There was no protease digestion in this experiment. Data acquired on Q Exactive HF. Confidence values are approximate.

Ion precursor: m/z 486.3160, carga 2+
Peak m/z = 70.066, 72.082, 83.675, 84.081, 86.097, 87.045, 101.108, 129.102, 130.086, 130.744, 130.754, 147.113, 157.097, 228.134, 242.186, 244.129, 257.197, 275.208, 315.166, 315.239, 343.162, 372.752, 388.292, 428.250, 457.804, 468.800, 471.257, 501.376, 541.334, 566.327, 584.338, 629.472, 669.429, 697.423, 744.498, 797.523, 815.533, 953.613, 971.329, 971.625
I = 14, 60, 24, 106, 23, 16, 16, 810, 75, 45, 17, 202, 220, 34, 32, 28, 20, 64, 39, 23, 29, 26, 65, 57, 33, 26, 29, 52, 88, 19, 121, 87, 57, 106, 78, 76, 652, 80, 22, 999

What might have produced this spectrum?
GVADKILKK - high, 99%

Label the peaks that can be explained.
72.082 = imm V | 84.081 = imm K-NH3 | 86.097 = imm L/I | 101.108 = imm K | 129.102 = a2 | 130.086 = y1-NH3 | 147.113 = y1 | 157.097 = b2 | 228.134 = b3 | 242.186 = KI internal | 244.129 = DK internal | 257.197 = y2-H2O | 275.208 = y2 | 315.166 = a4 | 315.239 = y5(2+) | 343.162 = b4 | 372.752 = y6(2+) | 388.292 = y3 | 428.250 = ADKI internal | 457.804 = y8(2+) | 471.257 = b5 | 501.376 = y4 | 566.327 = b6-H2O | 584.338 = b6 | 629.472 = y5 | 669.429 = a7 | 697.423 = b7 | 744.498 = y6 | 797.523 = y7-H2O | 815.533 = y7 | 971.625 = parent

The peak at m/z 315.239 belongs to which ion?
m/z 315.239: y5(2+), the last 5 residues (KILKK), charge 2+.